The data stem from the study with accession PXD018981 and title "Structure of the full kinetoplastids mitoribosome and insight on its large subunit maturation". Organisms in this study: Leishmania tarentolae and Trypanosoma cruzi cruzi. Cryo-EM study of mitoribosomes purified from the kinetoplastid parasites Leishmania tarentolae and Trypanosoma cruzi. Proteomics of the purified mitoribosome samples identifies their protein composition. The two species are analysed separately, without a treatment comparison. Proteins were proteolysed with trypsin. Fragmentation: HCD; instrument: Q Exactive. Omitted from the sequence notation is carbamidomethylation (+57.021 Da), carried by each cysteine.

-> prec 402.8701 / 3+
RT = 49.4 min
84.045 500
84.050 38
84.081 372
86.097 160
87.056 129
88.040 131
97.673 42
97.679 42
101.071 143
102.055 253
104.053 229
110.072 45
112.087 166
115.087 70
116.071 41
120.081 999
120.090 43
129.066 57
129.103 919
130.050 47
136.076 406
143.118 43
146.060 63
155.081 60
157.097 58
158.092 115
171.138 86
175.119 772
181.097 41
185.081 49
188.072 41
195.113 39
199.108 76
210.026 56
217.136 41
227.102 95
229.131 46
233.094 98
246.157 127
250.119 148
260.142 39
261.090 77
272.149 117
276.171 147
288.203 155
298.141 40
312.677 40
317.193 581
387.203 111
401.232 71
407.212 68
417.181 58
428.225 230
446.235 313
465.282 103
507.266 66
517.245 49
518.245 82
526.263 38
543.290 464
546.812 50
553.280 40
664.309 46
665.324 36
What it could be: {"FKMEQPEAAR": "very high"}
Modifications: none
Chemical formula: C52H83N15O16S
Theoretical neutral mass: 1205.5863 Da
Mass error: +1.8 ppm
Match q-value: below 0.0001
Order taken from the database: F1-K2, E4-Q5
Fragment annotation: 175.119: y(1) | 246.157: y(2) | 317.193: y(3) | 446.235: y(4) | 543.290: y(5) | 272.149: y(5)^2 | 276.171: b(2) | 407.212: b(3) | 664.309: b(5) | 158.092: y(1)-NH3 | 229.131: y(2)-NH3 | 428.225: y(4)-H2O | 526.263: y(5)-NH3 | 518.245: b(4)-H2O | 199.108: int(PE-CO) | 227.102: int(PE) | 233.094: int(ME-CO) | 260.142: int(KM) | 261.090: int(ME) | 298.141: int(PEA) | 517.245: int(KMEQ) | 84.045: immonium E-H2O | 84.081: immonium K-NH3 | 101.071: immonium Q | 102.055: immonium E | 104.053: immonium M | 112.087: immonium R-NH3 | 120.081: immonium F